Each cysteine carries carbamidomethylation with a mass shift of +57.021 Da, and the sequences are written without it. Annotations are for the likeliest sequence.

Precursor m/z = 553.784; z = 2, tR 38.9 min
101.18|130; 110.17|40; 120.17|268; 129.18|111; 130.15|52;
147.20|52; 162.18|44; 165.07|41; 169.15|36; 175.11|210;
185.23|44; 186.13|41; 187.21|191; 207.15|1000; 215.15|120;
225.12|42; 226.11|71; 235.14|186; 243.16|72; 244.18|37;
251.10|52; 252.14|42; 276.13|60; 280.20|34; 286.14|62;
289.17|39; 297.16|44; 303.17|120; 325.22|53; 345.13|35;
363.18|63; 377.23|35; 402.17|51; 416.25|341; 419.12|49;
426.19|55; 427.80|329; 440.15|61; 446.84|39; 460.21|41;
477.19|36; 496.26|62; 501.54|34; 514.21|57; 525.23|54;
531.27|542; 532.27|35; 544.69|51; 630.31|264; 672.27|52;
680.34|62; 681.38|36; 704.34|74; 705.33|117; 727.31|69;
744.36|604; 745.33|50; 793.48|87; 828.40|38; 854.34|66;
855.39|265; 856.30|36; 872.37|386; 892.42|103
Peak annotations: y1 175.11, y2 303.17, y3 416.25, y4 531.27, y5 630.31, y6 744.36, y7 872.37, b2 235.14, b3 363.18, b4 477.19, y2-NH3 286.14, y4-NH3 514.21, y6-NH3 727.31, y7-H2O 854.34, y7-NH3 855.39, y7-H2O++ 427.80, b3-H2O 345.13, b4-NH3 460.21, a2 207.15, immonium F 120.17, y4 13C 532.27, y6 13C 745.33, y7-NH3 13C 856.30
Candidate: SFQNVDLQR - firm
Formula: C47H75N15O16
Intensity explained: 67%
Bond coverage: 7 of 8
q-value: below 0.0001
Neutral mass: 1105.553 Da

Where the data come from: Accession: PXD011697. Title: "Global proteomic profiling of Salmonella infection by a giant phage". The origin of the sample is Salmonella phage SPN3US. Conditions of this sample: material: cells; medium: M9CA medium with glucose. Protease: trypsin. Analysis was carried out on Orbitrap Fusion Lumos. MS2 resolution: low (0.5 m/z tolerance).